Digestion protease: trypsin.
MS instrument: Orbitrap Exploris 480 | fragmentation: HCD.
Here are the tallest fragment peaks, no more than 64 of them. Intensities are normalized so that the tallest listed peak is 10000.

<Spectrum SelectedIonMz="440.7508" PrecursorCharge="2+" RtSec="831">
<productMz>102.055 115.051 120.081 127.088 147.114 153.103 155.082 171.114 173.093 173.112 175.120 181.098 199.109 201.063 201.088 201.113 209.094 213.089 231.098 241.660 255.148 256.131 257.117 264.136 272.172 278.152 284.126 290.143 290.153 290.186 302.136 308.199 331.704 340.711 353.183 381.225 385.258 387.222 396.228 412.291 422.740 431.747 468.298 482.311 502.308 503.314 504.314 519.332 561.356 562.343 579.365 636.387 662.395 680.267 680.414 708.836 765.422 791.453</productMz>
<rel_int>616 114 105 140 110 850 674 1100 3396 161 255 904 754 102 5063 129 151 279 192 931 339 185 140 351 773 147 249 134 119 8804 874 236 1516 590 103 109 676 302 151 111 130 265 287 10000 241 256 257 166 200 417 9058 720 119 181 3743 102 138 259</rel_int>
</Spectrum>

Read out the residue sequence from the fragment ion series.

The 2+ precursor ion, m/z 440.7508, has neutral mass 879.487 Da.

y series, reading in from the C-terminus, initial value water plus a proton (19.018):
y1 175.120: +156.102 = R
y2 272.172: +97.052 = P
y3 385.258: +113.086 = L/I
y4 482.311: +97.053 = P
y5 579.365: +97.054 = P
y6 680.414: +101.049 = T
From the end of the y ladder to the whole peptide (MH+): 200.08 = a gap, perhaps A + E, or C + P

b-ion series, N-terminus onward, starting at 1.007 (a proton):
b2 201.088: +200.081 = a gap, perhaps A + E, or C + P
b3 302.136: +101.048 = T

Sequence with mass gaps: [gap 200.081]TPPLPR. L = Leu or Ile.

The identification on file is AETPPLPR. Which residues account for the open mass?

AE weighs 200.080, for the gap of 200.081.
Peptide mass: 879.481 Da (calculated).

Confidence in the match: secure, 99%
Peak labels: 175.12 = y1, 272.17 = y2, 385.26 = y3, 482.31 = y4, 241.66 = y4²⁺, 579.37 = y5, 290.19 = y5²⁺, 680.41 = y6, 340.71 = y6²⁺, 201.09 = b2, 302.14 = b3, 255.15 = y2-NH3, 562.34 = y5-NH3, 662.40 = y6-H2O, 331.70 = y6-H2O²⁺, 791.45 = y7-H2O, 396.23 = y7-H2O²⁺, 284.13 = b3-H2O, 173.09 = a2, 431.75 = precursor-H2O²⁺, 171.11 = TP-CO internal, 181.10 = TP-H2O internal, 199.11 = TP internal, 213.09 = ET-H2O internal, 231.10 = ET internal, 308.20 = PPL internal, 102.06 = E immonium